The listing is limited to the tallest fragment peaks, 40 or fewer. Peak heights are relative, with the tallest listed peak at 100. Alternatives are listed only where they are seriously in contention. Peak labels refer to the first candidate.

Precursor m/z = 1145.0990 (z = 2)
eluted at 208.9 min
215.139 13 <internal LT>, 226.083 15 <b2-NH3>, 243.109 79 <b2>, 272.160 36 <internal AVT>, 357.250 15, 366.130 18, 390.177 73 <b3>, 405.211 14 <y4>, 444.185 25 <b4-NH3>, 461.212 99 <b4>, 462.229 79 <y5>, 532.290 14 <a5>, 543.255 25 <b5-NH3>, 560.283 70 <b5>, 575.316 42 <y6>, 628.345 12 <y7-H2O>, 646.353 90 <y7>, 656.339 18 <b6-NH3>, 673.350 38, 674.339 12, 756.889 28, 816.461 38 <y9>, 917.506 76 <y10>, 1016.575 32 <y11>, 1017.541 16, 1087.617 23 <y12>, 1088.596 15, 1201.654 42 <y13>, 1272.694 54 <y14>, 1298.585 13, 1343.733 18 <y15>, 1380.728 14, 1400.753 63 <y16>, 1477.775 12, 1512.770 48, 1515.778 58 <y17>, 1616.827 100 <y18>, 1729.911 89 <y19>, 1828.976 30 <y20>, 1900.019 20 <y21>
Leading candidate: NQFAVLTN[+0.9840]GAANAVTGIALGGSNK
Confidence: 99%
Formula: C98H161N29O34 | Intensity explained: 86% | Bonds covered: 18 of 23 | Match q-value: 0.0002

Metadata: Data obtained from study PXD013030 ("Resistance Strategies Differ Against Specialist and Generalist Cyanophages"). The sample: organism: Synechococcus; treatment: cyanophage infection. The enzyme used for digestion was trypsin. Fragmentation was carried out by HCD, with Q Exactive as the instrument.